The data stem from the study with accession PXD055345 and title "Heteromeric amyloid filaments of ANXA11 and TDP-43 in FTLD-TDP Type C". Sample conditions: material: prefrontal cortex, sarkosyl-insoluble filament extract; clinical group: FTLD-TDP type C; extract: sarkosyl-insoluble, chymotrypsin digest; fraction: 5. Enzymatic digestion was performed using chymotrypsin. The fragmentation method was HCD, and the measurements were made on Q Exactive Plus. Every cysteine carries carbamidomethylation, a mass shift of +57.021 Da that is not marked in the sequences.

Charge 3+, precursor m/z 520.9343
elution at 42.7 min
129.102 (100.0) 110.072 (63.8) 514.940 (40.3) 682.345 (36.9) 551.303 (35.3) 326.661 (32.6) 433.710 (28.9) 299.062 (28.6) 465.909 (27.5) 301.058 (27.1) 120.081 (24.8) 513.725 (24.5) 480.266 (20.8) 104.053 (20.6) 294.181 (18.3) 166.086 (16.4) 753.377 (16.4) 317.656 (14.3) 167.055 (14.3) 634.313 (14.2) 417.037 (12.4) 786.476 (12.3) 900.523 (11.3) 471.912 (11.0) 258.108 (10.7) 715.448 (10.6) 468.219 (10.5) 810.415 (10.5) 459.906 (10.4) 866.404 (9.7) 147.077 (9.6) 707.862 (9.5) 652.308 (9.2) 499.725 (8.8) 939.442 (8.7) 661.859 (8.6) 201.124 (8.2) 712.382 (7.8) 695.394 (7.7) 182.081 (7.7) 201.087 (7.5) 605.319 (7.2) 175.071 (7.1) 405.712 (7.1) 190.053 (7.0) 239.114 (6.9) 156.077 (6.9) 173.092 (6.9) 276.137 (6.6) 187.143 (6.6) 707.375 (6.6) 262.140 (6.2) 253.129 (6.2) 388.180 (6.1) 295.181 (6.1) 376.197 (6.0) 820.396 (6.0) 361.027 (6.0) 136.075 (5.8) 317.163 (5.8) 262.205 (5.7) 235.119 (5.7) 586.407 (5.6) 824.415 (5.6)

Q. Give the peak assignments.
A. 166.09 = y1, 294.18 = y2, 695.39 = y5, 810.42 = y6, 405.71 = y6^2, 712.38 = y11^2, 276.14 = b4^2, 652.31 = b5, 326.66 = b5^2, 376.20 = b6^2, 866.40 = b7, 433.71 = b7^2, 513.73 = b8^2, 634.31 = b10^2, 317.66 = b5-H2O^2, 514.94 = p-H2O^3, 110.07 = immonium H, 120.08 = immonium F

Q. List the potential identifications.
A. HRQETVDCLKKF (prob. 0.99)